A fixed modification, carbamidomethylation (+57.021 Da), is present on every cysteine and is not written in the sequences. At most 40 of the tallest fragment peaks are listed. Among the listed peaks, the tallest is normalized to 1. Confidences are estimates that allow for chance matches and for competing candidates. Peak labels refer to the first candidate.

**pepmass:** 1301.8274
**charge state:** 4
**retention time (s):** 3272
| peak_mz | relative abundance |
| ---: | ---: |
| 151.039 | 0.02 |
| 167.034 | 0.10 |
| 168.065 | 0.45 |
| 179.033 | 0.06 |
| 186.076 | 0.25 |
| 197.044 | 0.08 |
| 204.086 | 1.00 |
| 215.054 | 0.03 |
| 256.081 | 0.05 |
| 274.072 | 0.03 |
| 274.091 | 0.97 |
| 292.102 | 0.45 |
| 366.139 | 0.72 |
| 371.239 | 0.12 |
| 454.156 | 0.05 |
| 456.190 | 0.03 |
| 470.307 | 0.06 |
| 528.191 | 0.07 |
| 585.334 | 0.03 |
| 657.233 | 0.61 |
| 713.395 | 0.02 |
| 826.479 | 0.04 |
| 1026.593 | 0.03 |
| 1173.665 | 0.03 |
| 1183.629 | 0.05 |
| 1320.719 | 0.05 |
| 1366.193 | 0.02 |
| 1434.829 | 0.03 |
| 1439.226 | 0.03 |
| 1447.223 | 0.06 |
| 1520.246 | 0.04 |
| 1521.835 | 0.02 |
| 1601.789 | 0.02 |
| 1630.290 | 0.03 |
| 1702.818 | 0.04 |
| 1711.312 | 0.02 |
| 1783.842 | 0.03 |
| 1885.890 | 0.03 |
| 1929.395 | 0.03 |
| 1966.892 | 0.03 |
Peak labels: y3 371.239 | y4 470.307 | y5 585.334 | y6 713.395 | y7 826.479 | y9 1026.593 | y10 1173.665 | y11 1320.719 | oxonium HexNAc-2H2O 168.065 | oxonium HexNAc-H2O 186.076 | oxonium HexNAc 204.086 | oxonium NeuAc-H2O 274.091 | oxonium NeuAc 292.102 | oxonium HexHexNAc 366.139 | oxonium Hex2HexNAc 528.191 | oxonium HexHexNAcNeuAc 657.233 | Y1^2+ 1183.629 | Y3^2+ 1366.193 | Y4^2+ 1447.223
Match: VSN(HexNAc5Hex8Fuc1NeuAc2)QTLSLFFTVLQDVPVR isolated at M+1
Chance of being right: 0.90
Molecular formula: C215H348N32O114
Theoretical neutral mass: 5202.2418 Da
Explained intensity: 86%
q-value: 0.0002
Observed mass: 5203.280 Da (M+1 peak)
Residues whose order the peaks leave open: V1-L8, T11-V12, P17-R19

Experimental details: The proteins had been digested by trypsin. Tandem mass spectra were obtained by HCD.